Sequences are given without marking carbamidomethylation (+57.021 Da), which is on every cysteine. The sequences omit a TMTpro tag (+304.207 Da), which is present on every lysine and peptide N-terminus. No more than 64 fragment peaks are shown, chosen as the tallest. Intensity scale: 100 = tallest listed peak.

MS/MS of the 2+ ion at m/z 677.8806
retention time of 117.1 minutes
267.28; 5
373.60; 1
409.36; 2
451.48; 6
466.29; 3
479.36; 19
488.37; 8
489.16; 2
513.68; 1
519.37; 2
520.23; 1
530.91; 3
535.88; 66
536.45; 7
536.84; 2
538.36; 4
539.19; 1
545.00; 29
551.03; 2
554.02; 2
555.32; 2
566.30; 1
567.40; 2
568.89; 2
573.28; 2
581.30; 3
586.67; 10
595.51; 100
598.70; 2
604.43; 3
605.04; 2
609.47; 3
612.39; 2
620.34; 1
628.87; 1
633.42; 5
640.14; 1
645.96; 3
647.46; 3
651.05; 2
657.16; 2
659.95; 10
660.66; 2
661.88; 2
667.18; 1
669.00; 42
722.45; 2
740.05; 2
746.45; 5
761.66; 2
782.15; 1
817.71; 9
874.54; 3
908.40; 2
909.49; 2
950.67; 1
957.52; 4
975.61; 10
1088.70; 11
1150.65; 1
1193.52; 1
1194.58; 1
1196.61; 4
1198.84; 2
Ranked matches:
#1 GAAELAGTLTF | 0.99
Chemical formula: C55[13C]7H100N12[15N]2O19
Calculated monoisotopic mass: 1353.7465 Da
Explained intensity: 24%
Cleavages seen: 6 of 10
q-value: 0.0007
Precursor neutral mass: 1353.747 Da
Fragment matches: y2 267.28, y5 538.36, y5+i 539.19, y6 609.47, b4 633.42, precursor-H2O^2 669.00, y7 722.45, b5 746.45, b6 817.71, b7 874.54, b8-H2O 957.52, b8 975.61, b9 1088.70

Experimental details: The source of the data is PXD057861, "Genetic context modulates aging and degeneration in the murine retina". Biological source: Mus musculus. Sample conditions: material: retina; mixed conditions: nine mouse strains at 4, 12 and 18 months, both sexes, plus pooled carrier channel. Proteins were subjected to digestion with trypsin. These are CID spectra acquired on Orbitrap Eclipse. Fragment m/z values are accurate only to about 0.5.